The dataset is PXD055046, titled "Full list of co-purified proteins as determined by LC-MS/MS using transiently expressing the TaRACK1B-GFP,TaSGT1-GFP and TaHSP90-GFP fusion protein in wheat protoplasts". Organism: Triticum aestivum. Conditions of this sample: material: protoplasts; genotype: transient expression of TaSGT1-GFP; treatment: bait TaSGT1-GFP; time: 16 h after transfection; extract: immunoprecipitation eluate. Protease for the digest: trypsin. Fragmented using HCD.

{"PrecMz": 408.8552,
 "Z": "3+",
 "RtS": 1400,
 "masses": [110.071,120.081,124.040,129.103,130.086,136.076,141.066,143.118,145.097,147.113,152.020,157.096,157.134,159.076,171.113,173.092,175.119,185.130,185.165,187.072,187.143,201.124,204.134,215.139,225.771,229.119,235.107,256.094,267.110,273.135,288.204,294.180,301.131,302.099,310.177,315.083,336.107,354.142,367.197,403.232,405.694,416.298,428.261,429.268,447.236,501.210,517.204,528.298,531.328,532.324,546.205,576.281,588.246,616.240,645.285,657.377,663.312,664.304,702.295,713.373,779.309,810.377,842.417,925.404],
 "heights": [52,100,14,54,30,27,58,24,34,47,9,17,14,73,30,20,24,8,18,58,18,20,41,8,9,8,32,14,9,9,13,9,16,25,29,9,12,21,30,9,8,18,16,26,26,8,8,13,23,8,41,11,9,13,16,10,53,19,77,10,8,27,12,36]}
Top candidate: LGEDFSEHYK, confident
Mods: none
Chemical formula: C55H77N13O19
Calculated monoisotopic mass: 1223.5459 Da
Precursor error: -1.7 ppm
Share of listed intensity explained: 40%
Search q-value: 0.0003
Precursor neutral mass: 1223.544 Da
Explained peaks: [(120.081, "F immonium"), (129.103, "y1-H2O+"), (663.312, "y5+"), (110.071, "H immonium"), (147.113, "y1+"), (925.404, "y7+"), (130.086, "y1-NH3+"), (171.113, "b2+"), (310.177, "y2+"), (136.076, "Y immonium"), (810.377, "y6+"), (447.236, "y3+"), (302.099, "int GED"), (143.118, "a2+"), (354.142, "int SEH"), (576.281, "y4+"), (405.694, "y6++"), (517.204, "int SEHY"), (501.210, "int FSEH")]